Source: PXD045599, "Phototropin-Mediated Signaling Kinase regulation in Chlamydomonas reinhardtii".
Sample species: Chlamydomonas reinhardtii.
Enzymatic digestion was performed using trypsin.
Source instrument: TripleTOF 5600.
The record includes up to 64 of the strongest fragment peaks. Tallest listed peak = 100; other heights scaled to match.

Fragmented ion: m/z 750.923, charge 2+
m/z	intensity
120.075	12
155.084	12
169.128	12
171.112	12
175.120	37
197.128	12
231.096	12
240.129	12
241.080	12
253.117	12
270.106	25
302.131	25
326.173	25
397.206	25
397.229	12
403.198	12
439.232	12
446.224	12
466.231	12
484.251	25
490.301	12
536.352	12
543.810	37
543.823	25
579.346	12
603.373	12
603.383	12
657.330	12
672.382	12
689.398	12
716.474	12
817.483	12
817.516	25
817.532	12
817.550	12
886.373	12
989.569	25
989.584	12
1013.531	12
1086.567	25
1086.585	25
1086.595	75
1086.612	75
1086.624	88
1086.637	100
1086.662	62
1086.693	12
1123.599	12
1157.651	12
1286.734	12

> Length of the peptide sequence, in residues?
14 residues.

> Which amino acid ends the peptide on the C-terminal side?
Arginine [R].

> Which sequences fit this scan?
1. LTEAPGDTLLTLTR (prob. 99%)

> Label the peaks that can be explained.
1086.612 y10, 175.120 y1, 543.810 y10++, 326.173 b3-H2O, 397.206 b4-H2O, 817.516 y7, 989.569 y9, 197.128 b2-H2O, 490.301 y4, 603.383 y5, 716.474 y6, 1157.651 y11

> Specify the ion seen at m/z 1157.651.
Identity of m/z 1157.651: y11 - the last 11 residues (APGDTLLTLTR), charge 1+.